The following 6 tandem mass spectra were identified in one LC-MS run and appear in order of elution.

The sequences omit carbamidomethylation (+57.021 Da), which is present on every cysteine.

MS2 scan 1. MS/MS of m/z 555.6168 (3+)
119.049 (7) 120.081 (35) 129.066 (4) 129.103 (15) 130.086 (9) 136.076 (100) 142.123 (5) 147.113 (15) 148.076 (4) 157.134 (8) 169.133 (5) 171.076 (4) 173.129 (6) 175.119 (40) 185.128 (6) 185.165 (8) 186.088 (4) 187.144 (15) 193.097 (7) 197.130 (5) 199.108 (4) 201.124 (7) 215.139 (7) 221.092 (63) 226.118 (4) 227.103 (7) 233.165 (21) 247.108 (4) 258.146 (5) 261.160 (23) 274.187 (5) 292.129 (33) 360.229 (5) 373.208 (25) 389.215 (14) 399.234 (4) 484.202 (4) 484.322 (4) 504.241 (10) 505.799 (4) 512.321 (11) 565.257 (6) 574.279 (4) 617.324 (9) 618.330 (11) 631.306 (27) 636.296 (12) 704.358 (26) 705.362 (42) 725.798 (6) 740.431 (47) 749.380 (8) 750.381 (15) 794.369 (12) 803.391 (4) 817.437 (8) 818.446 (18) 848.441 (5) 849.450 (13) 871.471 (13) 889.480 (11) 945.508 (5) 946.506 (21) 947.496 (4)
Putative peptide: IRELIDMYGSNPEK
Match confidence: confident
Error: +2.8 ppm | Protein's organism: Caenorhabditis elegans
Explained peaks:
119.049 (7)(n/a) 120.081 (35)(n/a) 129.066 (4)(n/a) 129.103 (15)(y(1)-H2O) 130.086 (9)(y(1)-NH3) 136.076 (100)(imm. Y) 142.123 (5)(n/a) 147.113 (15)(y(1)) 148.076 (4)(n/a) 157.134 (8)(n/a) 169.133 (5)(n/a) 171.076 (4)(n/a) 173.129 (6)(n/a) 175.119 (40)(n/a) 185.128 (6)(n/a) 185.165 (8)(n/a) 186.088 (4)(n/a) 187.144 (15)(n/a) 193.097 (7)(n/a) 197.130 (5)(n/a) 199.108 (4)(n/a) 201.124 (7)(n/a) 215.139 (7)(n/a) 221.092 (63)(n/a) 226.118 (4)(n/a) 227.103 (7)(n/a) 233.165 (21)(n/a) 247.108 (4)(n/a) 258.146 (5)(y(2)-H2O) 261.160 (23)(n/a) 274.187 (5)(n/a) 292.129 (33)(n/a) 360.229 (5)(n/a) 373.208 (25)(y(3)) 389.215 (14)(n/a) 399.234 (4)(b(3)) 484.202 (4)(n/a) 484.322 (4)(a(4)) 504.241 (10)(n/a) 505.799 (4)(n/a) 512.321 (11)(b(4)) 565.257 (6)(n/a) 574.279 (4)(y(5)) 617.324 (9)(n/a) 618.330 (11)(n/a) 631.306 (27)(y(6)) 636.296 (12)(n/a) 704.358 (26)(n/a) 705.362 (42)(n/a) 725.798 (6)(n/a) 740.431 (47)(b(6)) 749.380 (8)(n/a) 750.381 (15)(n/a) 794.369 (12)(y(7)) 803.391 (4)(n/a) 817.437 (8)(n/a) 818.446 (18)(n/a) 848.441 (5)(n/a) 849.450 (13)(n/a) 871.471 (13)(b(7)) 889.480 (11)(n/a) 945.508 (5)(n/a) 946.506 (21)(n/a) 947.496 (4)(n/a)

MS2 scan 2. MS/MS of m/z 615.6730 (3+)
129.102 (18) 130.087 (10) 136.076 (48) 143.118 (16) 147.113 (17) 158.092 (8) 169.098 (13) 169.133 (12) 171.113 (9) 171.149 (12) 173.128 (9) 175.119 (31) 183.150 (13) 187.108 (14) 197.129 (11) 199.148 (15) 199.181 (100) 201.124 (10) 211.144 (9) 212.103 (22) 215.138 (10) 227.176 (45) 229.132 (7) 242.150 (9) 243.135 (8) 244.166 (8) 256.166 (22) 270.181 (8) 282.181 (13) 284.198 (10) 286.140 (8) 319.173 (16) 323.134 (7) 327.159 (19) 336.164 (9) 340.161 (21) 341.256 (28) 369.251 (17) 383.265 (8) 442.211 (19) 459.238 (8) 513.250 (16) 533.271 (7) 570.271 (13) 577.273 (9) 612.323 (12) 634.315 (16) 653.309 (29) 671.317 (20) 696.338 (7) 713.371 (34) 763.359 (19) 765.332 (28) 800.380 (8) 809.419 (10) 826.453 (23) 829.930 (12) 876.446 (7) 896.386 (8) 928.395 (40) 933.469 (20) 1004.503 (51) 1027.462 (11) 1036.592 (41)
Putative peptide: ILENPNQPLITVSNHR
Match confidence: fairly confident
Error: +3.6 ppm | Protein's organism: Caenorhabditis elegans
Explained peaks:
129.102 (18)(n/a) 130.087 (10)(n/a) 136.076 (48)(n/a) 143.118 (16)(n/a) 147.113 (17)(n/a) 158.092 (8)(y(1)-NH3) 169.098 (13)(n/a) 169.133 (12)(n/a) 171.113 (9)(n/a) 171.149 (12)(n/a) 173.128 (9)(n/a) 175.119 (31)(y(1)) 183.150 (13)(n/a) 187.108 (14)(n/a) 197.129 (11)(n/a) 199.148 (15)(n/a) 199.181 (100)(a(2)) 201.124 (10)(n/a) 211.144 (9)(n/a) 212.103 (22)(n/a) 215.138 (10)(n/a) 227.176 (45)(b(2)) 229.132 (7)(n/a) 242.150 (9)(n/a) 243.135 (8)(n/a) 244.166 (8)(n/a) 256.166 (22)(n/a) 270.181 (8)(n/a) 282.181 (13)(n/a) 284.198 (10)(n/a) 286.140 (8)(n/a) 319.173 (16)(n/a) 323.134 (7)(n/a) 327.159 (19)(n/a) 336.164 (9)(n/a) 340.161 (21)(int. PNQ) 341.256 (28)(n/a) 369.251 (17)(n/a) 383.265 (8)(n/a) 442.211 (19)(n/a) 459.238 (8)(n/a) 513.250 (16)(y(4)) 533.271 (7)(n/a) 570.271 (13)(n/a) 577.273 (9)(n/a) 612.323 (12)(y(5)) 634.315 (16)(n/a) 653.309 (29)(n/a) 671.317 (20)(n/a) 696.338 (7)(y(6)-NH3) 713.371 (34)(y(6)) 763.359 (19)(n/a) 765.332 (28)(n/a) 800.380 (8)(n/a) 809.419 (10)(b(7)) 826.453 (23)(y(7)) 829.930 (12)(n/a) 876.446 (7)(n/a) 896.386 (8)(n/a) 928.395 (40)(n/a) 933.469 (20)(n/a) 1004.503 (51)(n/a) 1027.462 (11)(n/a) 1036.592 (41)(y(9))

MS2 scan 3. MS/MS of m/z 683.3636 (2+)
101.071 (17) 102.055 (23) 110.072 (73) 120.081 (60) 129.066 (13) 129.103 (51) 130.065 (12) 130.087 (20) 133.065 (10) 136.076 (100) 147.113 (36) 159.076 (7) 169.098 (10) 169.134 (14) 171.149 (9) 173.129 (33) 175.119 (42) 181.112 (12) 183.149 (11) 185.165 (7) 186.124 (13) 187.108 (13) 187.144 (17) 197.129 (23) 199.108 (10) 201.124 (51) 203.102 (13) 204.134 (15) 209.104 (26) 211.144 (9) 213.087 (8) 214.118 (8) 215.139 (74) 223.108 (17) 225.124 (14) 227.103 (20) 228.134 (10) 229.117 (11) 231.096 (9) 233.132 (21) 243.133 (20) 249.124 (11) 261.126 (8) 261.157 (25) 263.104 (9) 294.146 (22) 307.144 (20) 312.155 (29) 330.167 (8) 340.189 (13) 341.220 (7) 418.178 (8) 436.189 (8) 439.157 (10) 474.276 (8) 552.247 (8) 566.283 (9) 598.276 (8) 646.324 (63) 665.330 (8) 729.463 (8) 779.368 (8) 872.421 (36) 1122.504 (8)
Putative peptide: HADDILNINVGGK
Match confidence: confident
Error: +5.7 ppm | Protein's organism: Caenorhabditis elegans
Explained peaks:
101.071 (17)(n/a) 102.055 (23)(n/a) 110.072 (73)(imm. H) 120.081 (60)(n/a) 129.066 (13)(n/a) 129.103 (51)(y(1)-H2O) 130.065 (12)(n/a) 130.087 (20)(y(1)-NH3) 133.065 (10)(n/a) 136.076 (100)(n/a) 147.113 (36)(y(1)) 159.076 (7)(n/a) 169.098 (10)(n/a) 169.134 (14)(n/a) 171.149 (9)(n/a) 173.129 (33)(n/a) 175.119 (42)(n/a) 181.112 (12)(a(2)) 183.149 (11)(n/a) 185.165 (7)(n/a) 186.124 (13)(y(2)-H2O) 187.108 (13)(y(2)-NH3) 187.144 (17)(n/a) 197.129 (23)(n/a) 199.108 (10)(n/a) 201.124 (51)(n/a) 203.102 (13)(n/a) 204.134 (15)(y(2)) 209.104 (26)(b(2)) 211.144 (9)(n/a) 213.087 (8)(n/a) 214.118 (8)(int. VGG) 215.139 (74)(n/a) 223.108 (17)(n/a) 225.124 (14)(n/a) 227.103 (20)(n/a) 228.134 (10)(n/a) 229.117 (11)(n/a) 231.096 (9)(n/a) 233.132 (21)(n/a) 243.133 (20)(n/a) 249.124 (11)(n/a) 261.126 (8)(n/a) 261.157 (25)(y(3)) 263.104 (9)(n/a) 294.146 (22)(n/a) 307.144 (20)(n/a) 312.155 (29)(n/a) 330.167 (8)(n/a) 340.189 (13)(n/a) 341.220 (7)(int. ILN) 418.178 (8)(n/a) 436.189 (8)(n/a) 439.157 (10)(b(4)) 474.276 (8)(y(5)) 552.247 (8)(b(5)) 566.283 (9)(n/a) 598.276 (8)(n/a) 646.324 (63)(n/a) 665.330 (8)(b(6)) 729.463 (8)(n/a) 779.368 (8)(b(7)) 872.421 (36)(n/a) 1122.504 (8)(n/a)

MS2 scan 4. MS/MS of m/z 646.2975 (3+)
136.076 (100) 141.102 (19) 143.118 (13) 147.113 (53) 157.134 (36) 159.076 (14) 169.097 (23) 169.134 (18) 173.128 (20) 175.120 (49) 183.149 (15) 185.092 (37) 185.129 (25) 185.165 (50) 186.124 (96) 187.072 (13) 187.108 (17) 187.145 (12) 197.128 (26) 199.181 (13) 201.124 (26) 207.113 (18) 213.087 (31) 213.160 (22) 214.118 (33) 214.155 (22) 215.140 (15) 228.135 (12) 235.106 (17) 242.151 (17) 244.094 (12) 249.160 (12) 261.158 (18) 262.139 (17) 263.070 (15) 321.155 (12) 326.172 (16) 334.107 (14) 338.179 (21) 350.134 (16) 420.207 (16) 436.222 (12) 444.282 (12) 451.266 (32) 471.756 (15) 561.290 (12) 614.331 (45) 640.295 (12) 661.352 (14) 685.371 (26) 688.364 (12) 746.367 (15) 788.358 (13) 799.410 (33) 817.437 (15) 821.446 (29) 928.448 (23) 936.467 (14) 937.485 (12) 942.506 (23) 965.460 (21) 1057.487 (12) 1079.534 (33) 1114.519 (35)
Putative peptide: NVYADM[Oxidation]LGEENAYLYR
Match confidence: confident
Error: +1.7 ppm
Explained peaks:
136.076 (100)(imm. Y) 141.102 (19)(n/a) 143.118 (13)(n/a) 147.113 (53)(n/a) 157.134 (36)(n/a) 159.076 (14)(n/a) 169.097 (23)(n/a) 169.134 (18)(n/a) 173.128 (20)(n/a) 175.120 (49)(y(1)) 183.149 (15)(n/a) 185.092 (37)(n/a) 185.129 (25)(n/a) 185.165 (50)(n/a) 186.124 (96)(a(2)) 187.072 (13)(n/a) 187.108 (17)(n/a) 187.145 (12)(n/a) 197.128 (26)(n/a) 199.181 (13)(n/a) 201.124 (26)(n/a) 207.113 (18)(n/a) 213.087 (31)(n/a) 213.160 (22)(n/a) 214.118 (33)(b(2)) 214.155 (22)(n/a) 215.140 (15)(n/a) 228.135 (12)(n/a) 235.106 (17)(n/a) 242.151 (17)(n/a) 244.094 (12)(n/a) 249.160 (12)(n/a) 261.158 (18)(n/a) 262.139 (17)(n/a) 263.070 (15)(n/a) 321.155 (12)(y(2)-NH3) 326.172 (16)(n/a) 334.107 (14)(int. ADM[Oxidation]) 338.179 (21)(y(2)) 350.134 (16)(int. YAD) 420.207 (16)(n/a) 436.222 (12)(n/a) 444.282 (12)(n/a) 451.266 (32)(y(3)) 471.756 (15)(n/a) 561.290 (12)(n/a) 614.331 (45)(y(4)) 640.295 (12)(p-H2O 3+) 661.352 (14)(n/a) 685.371 (26)(y(5)) 688.364 (12)(n/a) 746.367 (15)(n/a) 788.358 (13)(n/a) 799.410 (33)(y(6)) 817.437 (15)(n/a) 821.446 (29)(n/a) 928.448 (23)(y(7)) 936.467 (14)(n/a) 937.485 (12)(n/a) 942.506 (23)(n/a) 965.460 (21)(n/a) 1057.487 (12)(y(8)) 1079.534 (33)(n/a) 1114.519 (35)(y(9))

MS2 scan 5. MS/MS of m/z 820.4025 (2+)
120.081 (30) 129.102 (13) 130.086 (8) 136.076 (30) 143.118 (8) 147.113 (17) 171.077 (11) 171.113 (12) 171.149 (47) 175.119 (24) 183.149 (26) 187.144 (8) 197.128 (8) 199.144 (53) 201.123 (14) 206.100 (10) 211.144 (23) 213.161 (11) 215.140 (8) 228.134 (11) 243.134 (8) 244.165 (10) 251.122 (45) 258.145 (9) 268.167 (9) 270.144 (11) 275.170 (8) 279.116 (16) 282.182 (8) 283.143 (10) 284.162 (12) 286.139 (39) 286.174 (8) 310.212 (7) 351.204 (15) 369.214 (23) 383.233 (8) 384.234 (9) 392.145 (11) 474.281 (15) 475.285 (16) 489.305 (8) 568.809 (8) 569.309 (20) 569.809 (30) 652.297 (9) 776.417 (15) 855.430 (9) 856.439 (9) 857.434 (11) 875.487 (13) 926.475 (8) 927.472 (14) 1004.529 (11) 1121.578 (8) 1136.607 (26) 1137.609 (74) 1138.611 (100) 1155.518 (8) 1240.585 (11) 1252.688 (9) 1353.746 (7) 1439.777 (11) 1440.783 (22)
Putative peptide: MFEDLEVSEATLQK
Match confidence: confident
Error: +5.7 ppm | Protein's organism: Caenorhabditis elegans
Explained peaks:
120.081 (30)(imm. F) 129.102 (13)(y(1)-H2O) 130.086 (8)(y(1)-NH3) 136.076 (30)(n/a) 143.118 (8)(n/a) 147.113 (17)(y(1)) 171.077 (11)(n/a) 171.113 (12)(n/a) 171.149 (47)(n/a) 175.119 (24)(n/a) 183.149 (26)(n/a) 187.144 (8)(n/a) 197.128 (8)(n/a) 199.144 (53)(n/a) 201.123 (14)(n/a) 206.100 (10)(n/a) 211.144 (23)(n/a) 213.161 (11)(n/a) 215.140 (8)(n/a) 228.134 (11)(n/a) 243.134 (8)(n/a) 244.165 (10)(n/a) 251.122 (45)(a(2)) 258.145 (9)(y(2)-NH3) 268.167 (9)(n/a) 270.144 (11)(n/a) 275.170 (8)(y(2)) 279.116 (16)(b(2)) 282.182 (8)(n/a) 283.143 (10)(n/a) 284.162 (12)(n/a) 286.139 (39)(n/a) 286.174 (8)(n/a) 310.212 (7)(n/a) 351.204 (15)(n/a) 369.214 (23)(n/a) 383.233 (8)(n/a) 384.234 (9)(n/a) 392.145 (11)(n/a) 474.281 (15)(n/a) 475.285 (16)(n/a) 489.305 (8)(y(4)) 568.809 (8)(n/a) 569.309 (20)(n/a) 569.809 (30)(n/a) 652.297 (9)(n/a) 776.417 (15)(y(7)) 855.430 (9)(n/a) 856.439 (9)(n/a) 857.434 (11)(n/a) 875.487 (13)(y(8)) 926.475 (8)(n/a) 927.472 (14)(n/a) 1004.529 (11)(y(9)) 1121.578 (8)(n/a) 1136.607 (26)(n/a) 1137.609 (74)(n/a) 1138.611 (100)(n/a) 1155.518 (8)(n/a) 1240.585 (11)(n/a) 1252.688 (9)(n/a) 1353.746 (7)(n/a) 1439.777 (11)(n/a) 1440.783 (22)(n/a)

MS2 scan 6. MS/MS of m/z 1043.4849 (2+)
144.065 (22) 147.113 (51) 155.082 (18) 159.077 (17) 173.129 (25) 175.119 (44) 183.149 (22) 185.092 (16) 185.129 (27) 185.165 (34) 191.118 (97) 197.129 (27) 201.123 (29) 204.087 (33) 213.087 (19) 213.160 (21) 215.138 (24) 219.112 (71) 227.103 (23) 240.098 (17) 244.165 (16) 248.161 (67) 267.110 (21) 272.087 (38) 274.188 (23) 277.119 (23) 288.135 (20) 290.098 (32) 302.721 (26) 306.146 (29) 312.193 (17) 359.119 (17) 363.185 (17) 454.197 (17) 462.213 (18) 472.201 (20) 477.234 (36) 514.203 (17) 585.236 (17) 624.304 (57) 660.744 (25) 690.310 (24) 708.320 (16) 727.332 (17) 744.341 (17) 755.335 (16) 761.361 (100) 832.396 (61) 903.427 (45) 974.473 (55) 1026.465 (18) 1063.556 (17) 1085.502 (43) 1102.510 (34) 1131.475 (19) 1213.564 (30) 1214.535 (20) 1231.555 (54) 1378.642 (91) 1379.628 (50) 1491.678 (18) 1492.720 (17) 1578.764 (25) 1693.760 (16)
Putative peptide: AFSSDSLFEQAAAHFNDTK
Match confidence: confident
Error: +5.4 ppm | Protein's organism: Caenorhabditis elegans
Explained peaks:
144.065 (22)(n/a) 147.113 (51)(y(1)) 155.082 (18)(n/a) 159.077 (17)(n/a) 173.129 (25)(int. SL-CO) 175.119 (44)(n/a) 183.149 (22)(n/a) 185.092 (16)(n/a) 185.129 (27)(n/a) 185.165 (34)(n/a) 191.118 (97)(a(2)) 197.129 (27)(n/a) 201.123 (29)(int. SL) 204.087 (33)(n/a) 213.087 (19)(n/a) 213.160 (21)(n/a) 215.138 (24)(n/a) 219.112 (71)(b(2)) 227.103 (23)(n/a) 240.098 (17)(n/a) 244.165 (16)(n/a) 248.161 (67)(y(2)) 267.110 (21)(n/a) 272.087 (38)(int. SSD-H2O) 274.188 (23)(n/a) 277.119 (23)(int. FE) 288.135 (20)(b(3)-H2O) 290.098 (32)(int. SSD) 302.721 (26)(n/a) 306.146 (29)(b(3)) 312.193 (17)(n/a) 359.119 (17)(n/a) 363.185 (17)(y(3)) 454.197 (17)(n/a) 462.213 (18)(n/a) 472.201 (20)(n/a) 477.234 (36)(y(4)) 514.203 (17)(int. HFND) 585.236 (17)(n/a) 624.304 (57)(y(5)) 660.744 (25)(n/a) 690.310 (24)(b(7)-H2O) 708.320 (16)(b(7)) 727.332 (17)(n/a) 744.341 (17)(y(6)-NH3) 755.335 (16)(n/a) 761.361 (100)(y(6)) 832.396 (61)(y(7)) 903.427 (45)(y(8)) 974.473 (55)(y(9)) 1026.465 (18)(n/a) 1063.556 (17)(n/a) 1085.502 (43)(y(10)-NH3) 1102.510 (34)(y(10)) 1131.475 (19)(n/a) 1213.564 (30)(y(11)-H2O) 1214.535 (20)(y(11)-NH3) 1231.555 (54)(y(11)) 1378.642 (91)(y(12)) 1379.628 (50)(n/a) 1491.678 (18)(n/a) 1492.720 (17)(n/a) 1578.764 (25)(y(14)) 1693.760 (16)(y(15))

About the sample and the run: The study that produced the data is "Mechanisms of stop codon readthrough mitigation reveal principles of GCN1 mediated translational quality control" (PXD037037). Organisms in this study: Caenorhabditis elegans and Homo sapiens. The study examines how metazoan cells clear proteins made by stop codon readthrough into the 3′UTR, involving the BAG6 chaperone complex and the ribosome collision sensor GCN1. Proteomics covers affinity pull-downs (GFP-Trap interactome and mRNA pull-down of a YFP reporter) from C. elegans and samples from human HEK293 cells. Digestion was done with trypsin. MS2 spectra: HCD, acquired on Q Exactive HF.